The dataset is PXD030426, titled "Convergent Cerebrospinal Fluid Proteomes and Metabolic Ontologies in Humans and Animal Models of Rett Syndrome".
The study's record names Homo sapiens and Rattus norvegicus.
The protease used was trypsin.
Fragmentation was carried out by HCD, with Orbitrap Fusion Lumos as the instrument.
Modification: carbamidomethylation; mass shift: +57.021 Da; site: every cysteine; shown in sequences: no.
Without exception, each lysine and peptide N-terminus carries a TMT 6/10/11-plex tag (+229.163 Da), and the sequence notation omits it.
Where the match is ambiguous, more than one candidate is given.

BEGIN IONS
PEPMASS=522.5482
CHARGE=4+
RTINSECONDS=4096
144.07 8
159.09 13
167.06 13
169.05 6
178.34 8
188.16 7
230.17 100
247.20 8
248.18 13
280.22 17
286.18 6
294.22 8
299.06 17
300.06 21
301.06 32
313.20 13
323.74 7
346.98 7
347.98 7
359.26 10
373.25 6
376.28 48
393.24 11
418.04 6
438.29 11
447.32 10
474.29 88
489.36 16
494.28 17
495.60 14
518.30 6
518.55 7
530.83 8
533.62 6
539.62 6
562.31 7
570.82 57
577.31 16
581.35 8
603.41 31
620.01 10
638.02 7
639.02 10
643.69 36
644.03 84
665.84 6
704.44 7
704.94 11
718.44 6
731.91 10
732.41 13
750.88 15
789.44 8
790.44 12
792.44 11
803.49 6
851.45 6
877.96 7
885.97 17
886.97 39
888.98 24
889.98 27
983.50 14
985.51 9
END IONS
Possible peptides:
- KSASDLTWDNLK, carrying a sodium ion in place of a proton (+21.982 Da) at an undetermined site - 0.90
Protein: Serotransferrin (TF, P02787)
Residues: 453-464
Organism: Homo sapiens
Neutral mass: 2086.164 Da
Fragment ions: 230.17: intact tag, 474.29: b5²⁺, 570.82: y7²⁺, 376.28: y1, 603.41: y3, 489.36: y2, 750.88: y11²⁺, 159.09: imm. W, 530.83: b6²⁺, 294.22: b1²⁺, 581.35: b7²⁺, 518.55: p-NH3⁴⁺ M+1, 518.30: p-NH3⁴⁺, 373.25: b3²⁺